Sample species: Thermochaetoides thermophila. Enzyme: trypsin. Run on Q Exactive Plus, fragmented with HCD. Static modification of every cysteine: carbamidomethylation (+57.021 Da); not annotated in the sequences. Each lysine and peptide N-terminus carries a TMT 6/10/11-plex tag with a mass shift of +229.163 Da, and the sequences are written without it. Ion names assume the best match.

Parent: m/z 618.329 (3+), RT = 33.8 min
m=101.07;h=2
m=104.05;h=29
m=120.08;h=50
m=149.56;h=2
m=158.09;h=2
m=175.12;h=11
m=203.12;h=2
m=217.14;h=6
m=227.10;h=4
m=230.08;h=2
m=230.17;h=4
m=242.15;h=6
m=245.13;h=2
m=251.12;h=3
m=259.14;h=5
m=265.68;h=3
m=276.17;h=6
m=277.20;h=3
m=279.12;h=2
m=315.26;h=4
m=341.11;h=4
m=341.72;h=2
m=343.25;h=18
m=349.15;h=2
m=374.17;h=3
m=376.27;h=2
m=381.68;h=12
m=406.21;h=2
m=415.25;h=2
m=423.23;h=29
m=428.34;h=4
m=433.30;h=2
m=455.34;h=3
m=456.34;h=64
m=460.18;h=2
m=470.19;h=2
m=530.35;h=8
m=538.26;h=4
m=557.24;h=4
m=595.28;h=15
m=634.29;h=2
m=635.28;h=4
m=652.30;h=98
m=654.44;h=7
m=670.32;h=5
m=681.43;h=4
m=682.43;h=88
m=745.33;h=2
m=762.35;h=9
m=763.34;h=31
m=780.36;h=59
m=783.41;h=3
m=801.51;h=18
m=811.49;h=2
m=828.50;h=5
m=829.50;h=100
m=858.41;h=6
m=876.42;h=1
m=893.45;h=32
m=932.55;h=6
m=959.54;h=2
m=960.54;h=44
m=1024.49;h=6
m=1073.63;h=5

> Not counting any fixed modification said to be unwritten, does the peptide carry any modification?
No modification to report.

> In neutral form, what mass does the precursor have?
The expression (m/z − 1.00728) × 3 evaluates to 1851.965 Da.

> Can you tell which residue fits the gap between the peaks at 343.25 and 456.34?
The spacing comes out at 113.09. That corresponds to leucine or isoleucine (L/I), residue mass 113.08.

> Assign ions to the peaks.
175.12 y1+ +R, 276.17 y2+ +T, 423.23 y3+ +F, 538.26 y4+ +D, 595.28 y5+ +G, 652.30 y6+ +G, 780.36 y7+ +Q, 893.45 y8+ +L, 1024.49 y9+ +M, 343.25 b1+ +I, 456.34 b2+ +I, 682.43 b4+ +PE, 829.50 b5+ +F, 960.54 b6+ +M, 1073.63 b7+ +L, 158.09 y1-NH3+, 259.14 y2-NH3+, 406.21 y3-NH3+, 203.12 y3-H2O++, 634.29 y6-H2O+, 635.28 y6-NH3+, 762.35 y7-H2O+, 763.34 y7-NH3+, 381.68 y7-H2O++, 876.42 y8-NH3+, 811.49 b5-H2O+, 315.26 a1+, 428.34 a2+, 654.44 a4+, 801.51 a5+, 932.55 a6+, 217.14 int ML-CO, 227.10 int PE, 230.08 int GGD, 242.15 int LQ, 245.13 int ML, 251.12 int FM-CO, 279.12 int FM, 374.17 int PEF, 101.07 immonium Q, 104.05 immonium M, 120.08 immonium F, 230.17 tag ion

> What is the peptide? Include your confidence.
#1 IIPEFMLQGGDFTR (99%)

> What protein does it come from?
Peptidyl-prolyl cis-trans isomerase (CTHT_0055370, G0SBZ8, Chaetomium thermophilum), residues 117 to 130.

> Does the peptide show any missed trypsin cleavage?
There are none.

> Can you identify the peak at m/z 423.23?
The peak at m/z 423.23 is assigned to y3+, which represents the last 3 residues (FTR), charge 1+.

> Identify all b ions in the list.
b1, b2, b4, b5, b6 and b7.